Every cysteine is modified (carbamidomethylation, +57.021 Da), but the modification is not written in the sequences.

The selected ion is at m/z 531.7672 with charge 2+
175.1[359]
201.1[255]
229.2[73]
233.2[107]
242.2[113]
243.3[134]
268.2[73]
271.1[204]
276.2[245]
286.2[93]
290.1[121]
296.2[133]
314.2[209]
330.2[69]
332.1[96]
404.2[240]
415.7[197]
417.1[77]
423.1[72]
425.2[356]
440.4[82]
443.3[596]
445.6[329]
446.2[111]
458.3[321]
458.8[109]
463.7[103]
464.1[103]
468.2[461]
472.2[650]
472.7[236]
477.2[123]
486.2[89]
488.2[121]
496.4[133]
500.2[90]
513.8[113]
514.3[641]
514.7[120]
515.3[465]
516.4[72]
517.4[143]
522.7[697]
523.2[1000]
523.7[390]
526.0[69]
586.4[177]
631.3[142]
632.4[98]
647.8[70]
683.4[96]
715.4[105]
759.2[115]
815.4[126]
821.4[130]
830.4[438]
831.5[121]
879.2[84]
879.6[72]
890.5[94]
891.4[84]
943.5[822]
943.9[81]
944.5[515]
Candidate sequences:
#1 IKESQEDIT, probability 95%
Modifications: none | Formula: C44H75N11O19 | Intensity explained: 26% | Bonds covered: 6 of 8 | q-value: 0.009 | Source protein: Alpha-soluble NSF attachment protein (AB1Y20_016969, A0AB34ICI1) | Measured neutral mass: 1061.520 Da | Stretches of unproven order: I1-K2, E3-S4
Matched peaks: 233.2 y2; 242.2 b2; 330.2 y3-H2O; 440.4 b4-H2O; 458.3 b4; 477.2 y4; 523.2 precursor-H2O^2+; 586.4 b5; 715.4 b6; 821.4 y7; 830.4 b7; 831.5 b7 isotope; 943.5 b8

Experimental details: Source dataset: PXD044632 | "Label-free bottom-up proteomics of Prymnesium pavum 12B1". organism=Prymnesium parvum. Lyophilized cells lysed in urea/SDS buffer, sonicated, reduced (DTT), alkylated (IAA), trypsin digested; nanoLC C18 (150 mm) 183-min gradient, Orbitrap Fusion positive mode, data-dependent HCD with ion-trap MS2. Proteolysis: trypsin. Fragmentation was carried out by CID, with Orbitrap Fusion as the instrument. Low-resolution MS/MS; allow 0.5 m/z on fragment masses.